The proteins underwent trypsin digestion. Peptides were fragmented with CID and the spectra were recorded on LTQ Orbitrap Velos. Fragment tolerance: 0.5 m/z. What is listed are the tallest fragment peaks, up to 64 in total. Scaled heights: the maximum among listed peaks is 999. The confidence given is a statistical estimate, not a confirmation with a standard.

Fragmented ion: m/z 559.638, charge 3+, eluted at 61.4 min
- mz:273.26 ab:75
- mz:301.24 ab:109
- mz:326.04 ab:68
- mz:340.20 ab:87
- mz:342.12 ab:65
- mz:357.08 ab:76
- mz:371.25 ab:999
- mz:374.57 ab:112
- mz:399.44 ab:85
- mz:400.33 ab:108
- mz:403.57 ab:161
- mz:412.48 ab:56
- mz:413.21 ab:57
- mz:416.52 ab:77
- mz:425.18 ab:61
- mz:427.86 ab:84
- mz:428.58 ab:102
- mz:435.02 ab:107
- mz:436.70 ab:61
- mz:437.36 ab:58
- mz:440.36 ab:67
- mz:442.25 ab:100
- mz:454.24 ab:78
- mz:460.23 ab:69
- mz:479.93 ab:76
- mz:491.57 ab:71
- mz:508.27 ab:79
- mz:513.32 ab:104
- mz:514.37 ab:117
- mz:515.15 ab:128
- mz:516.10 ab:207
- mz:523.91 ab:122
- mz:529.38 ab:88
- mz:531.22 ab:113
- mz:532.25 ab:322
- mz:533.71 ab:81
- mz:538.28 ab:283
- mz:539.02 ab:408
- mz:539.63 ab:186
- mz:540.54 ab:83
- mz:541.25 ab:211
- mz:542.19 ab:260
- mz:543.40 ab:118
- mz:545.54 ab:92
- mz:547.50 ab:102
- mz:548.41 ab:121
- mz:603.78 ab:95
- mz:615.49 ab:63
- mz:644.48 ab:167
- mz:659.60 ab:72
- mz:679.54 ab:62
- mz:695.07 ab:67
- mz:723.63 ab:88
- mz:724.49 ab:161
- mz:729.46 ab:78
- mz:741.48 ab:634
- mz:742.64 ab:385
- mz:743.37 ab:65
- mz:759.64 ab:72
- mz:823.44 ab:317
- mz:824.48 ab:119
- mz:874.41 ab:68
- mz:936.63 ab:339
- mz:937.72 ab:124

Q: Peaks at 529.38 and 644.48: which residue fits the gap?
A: For a gap of 115.10, the match is aspartate (D), with residue mass 115.03.

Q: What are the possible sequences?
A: RDFLM[+15.9949]SGLPDLLKR (0.99)

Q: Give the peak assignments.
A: 529.38 is y4; 644.48 is y5; 741.48 is y6; 371.25 is y6²⁺; 427.86 is y7²⁺; 532.25 is b4; 340.20 is b5²⁺; 823.44 is b7; 412.48 is b7²⁺; 936.63 is b8; 724.49 is y6-NH3; 514.37 is b4-H2O; 742.64 is y6 isotope; 824.48 is b7 isotope; 937.72 is b8 isotope

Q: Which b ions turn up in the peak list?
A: b4, b5, b7 and b8.